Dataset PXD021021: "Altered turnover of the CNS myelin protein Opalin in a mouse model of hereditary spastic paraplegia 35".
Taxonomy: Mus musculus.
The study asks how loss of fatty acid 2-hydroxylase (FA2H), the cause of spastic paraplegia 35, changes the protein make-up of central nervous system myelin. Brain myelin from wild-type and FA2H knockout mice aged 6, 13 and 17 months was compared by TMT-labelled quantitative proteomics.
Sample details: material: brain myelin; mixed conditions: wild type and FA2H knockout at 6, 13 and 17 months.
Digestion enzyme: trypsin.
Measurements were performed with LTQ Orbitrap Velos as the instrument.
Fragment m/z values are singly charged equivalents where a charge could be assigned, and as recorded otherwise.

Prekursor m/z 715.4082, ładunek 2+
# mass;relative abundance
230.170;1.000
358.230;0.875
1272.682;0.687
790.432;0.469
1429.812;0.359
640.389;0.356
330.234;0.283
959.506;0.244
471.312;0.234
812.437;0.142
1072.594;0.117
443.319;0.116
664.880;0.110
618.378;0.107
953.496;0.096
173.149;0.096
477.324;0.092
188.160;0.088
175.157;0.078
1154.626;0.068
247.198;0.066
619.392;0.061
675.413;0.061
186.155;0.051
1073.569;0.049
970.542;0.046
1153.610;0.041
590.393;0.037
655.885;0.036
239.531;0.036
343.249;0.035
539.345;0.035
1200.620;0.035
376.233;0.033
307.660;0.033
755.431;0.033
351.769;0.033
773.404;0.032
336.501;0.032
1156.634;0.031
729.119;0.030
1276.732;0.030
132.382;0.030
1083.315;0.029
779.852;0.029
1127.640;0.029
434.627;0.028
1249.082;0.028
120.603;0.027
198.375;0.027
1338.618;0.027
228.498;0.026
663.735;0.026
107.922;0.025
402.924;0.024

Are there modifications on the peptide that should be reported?
Yes, as follows: a TMT 6/10/11-plex tag on the N-terminus and a TMT 6/10/11-plex tag on K7.

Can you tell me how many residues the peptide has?
Residue count: 8.

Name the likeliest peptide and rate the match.
(+229.16)-QIFGDYK(+229.16)T
Confidence in the match: 99%
Competing matches: none

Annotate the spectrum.
y2 477.32, y3 640.39, y5 812.44, y6 959.51, y7 1072.59, b1 358.23, b2 471.31, b3 618.38, b5 790.43, b6 953.50, b7(2+) 655.89, b5-NH3 773.40, a1 330.23, a2 443.32, a3 590.39, p 1429.81, whole tag 230.17

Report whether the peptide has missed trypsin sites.
The missed-cleavage count is 1, with no cut after K7.

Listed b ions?
b1, b2, b3, b5, b6 and b7.

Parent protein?
Myelin proteolipid protein (Plp1, P60202), residues 99 to 106.